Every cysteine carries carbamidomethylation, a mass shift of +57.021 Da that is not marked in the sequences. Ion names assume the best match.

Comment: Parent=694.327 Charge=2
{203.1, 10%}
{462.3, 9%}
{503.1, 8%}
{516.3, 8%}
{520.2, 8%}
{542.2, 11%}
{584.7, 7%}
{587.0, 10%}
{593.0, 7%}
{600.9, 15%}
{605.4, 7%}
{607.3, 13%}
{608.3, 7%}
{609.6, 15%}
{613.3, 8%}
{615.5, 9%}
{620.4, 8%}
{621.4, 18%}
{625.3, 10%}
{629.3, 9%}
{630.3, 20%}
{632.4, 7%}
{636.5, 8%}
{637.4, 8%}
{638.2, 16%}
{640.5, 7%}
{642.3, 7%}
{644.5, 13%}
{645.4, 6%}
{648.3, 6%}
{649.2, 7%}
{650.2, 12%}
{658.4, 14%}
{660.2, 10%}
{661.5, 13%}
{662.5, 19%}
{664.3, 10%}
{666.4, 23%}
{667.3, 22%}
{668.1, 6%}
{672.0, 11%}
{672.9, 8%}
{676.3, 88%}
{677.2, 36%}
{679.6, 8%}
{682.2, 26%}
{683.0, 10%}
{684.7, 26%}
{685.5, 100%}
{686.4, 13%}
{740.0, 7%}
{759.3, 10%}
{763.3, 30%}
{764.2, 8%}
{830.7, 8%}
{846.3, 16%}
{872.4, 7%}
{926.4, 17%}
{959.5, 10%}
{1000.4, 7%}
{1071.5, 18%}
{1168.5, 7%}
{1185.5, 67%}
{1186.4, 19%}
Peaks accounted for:
y2	203.1
y5	516.3
y7	759.3
y8	846.3
y9	959.5
b6	542.2
b7	629.3
b9	872.4
b10	1000.4
b11	1071.5
b12	1185.5
b12-NH3	1168.5
p-H2O(2+)	685.5
b12 isotope	1186.4
ID: AAQGTLSDQQANPS
Reliability: 99%
Lower-ranked matches: n/a
Matched intensity: 30%; Observed mass: 1386.639 Da; Residues whose order the peaks leave open: A1-T5, D8-Q9, P13-S14

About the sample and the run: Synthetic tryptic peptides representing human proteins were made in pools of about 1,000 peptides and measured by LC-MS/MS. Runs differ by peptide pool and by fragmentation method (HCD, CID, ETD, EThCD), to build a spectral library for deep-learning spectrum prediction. Sample details: run type: standard; material: synthetic tryptic peptide pool. Acquisition details: instrument Orbitrap Fusion ETD, fragmentation CID. The fragment scans are low resolution (about ±0.5 m/z). Material: synthetic peptides.